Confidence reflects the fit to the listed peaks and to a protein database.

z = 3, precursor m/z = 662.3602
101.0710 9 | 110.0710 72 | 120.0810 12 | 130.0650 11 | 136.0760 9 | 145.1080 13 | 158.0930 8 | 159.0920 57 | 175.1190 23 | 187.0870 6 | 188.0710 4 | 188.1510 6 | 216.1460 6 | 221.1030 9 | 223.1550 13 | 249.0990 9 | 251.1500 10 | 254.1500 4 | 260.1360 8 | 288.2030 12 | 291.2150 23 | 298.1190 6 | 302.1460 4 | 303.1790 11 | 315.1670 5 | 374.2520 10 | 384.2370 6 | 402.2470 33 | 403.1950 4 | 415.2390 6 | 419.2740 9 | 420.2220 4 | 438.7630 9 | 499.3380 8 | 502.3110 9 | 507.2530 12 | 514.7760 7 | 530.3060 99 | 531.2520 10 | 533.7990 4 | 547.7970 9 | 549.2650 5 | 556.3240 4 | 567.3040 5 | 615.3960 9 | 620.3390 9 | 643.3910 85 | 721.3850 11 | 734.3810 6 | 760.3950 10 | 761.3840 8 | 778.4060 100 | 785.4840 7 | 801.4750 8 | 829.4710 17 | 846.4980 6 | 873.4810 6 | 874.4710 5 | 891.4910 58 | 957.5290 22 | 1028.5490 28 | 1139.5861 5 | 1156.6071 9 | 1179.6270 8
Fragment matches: 101.0710: immonium Q, 110.0710: immonium H, 145.1080: intact tag, 158.0930: y1-NH3, 159.0920: immonium W, 175.1190: y1, 188.1510: a1, 216.1460: b1, 223.1550: HL-CO internal, 251.1500: HL internal, 302.1460: y3-NH3, 303.1790: b2, 315.1670: SVQ internal, 374.2520: a3, 384.2370: b3-H2O, 402.2470: b3, 403.1950: y4-NH3, 420.2220: y4, 502.3110: a4, 507.2530: y5, 514.7760: y10^2+, 530.3060: b4, 547.7970: b8^2+, 615.3960: a5, 620.3390: y6, 643.3910: b5, 721.3850: y7, 760.3950: y8-H2O, 761.3840: y8-NH3, 778.4060: y8, 801.4750: a6, 829.4710: b6, 873.4810: y9-H2O, 874.4710: y9-NH3, 891.4910: y9, 957.5290: b7, 1028.5490: y10, 1139.5861: y11-NH3, 1156.6071: y11
Proposed peptide: (+144.10)-ASVQLWQHLGTLSTGSR
Confidence: 0.99
Alternative assignments: -
Chemical formula: C84[13C]3H141N26[15N]O26
Precursor mass error: -1.2 ppm
Protein match: IQ domain-containing protein N (Iqcn, A0A1D5RMD1)
Species: Mus musculus
Neutral mass: 1984.059 Da
Order taken from the database: T14-S16

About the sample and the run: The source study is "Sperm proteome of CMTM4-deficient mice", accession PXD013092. organism=Mus musculus. Recorded for this sample: material: sperm; itraq mix: Cmtm4 knockout and wild type. Proteolysis was carried out with trypsin. Instrument used: Q Exactive.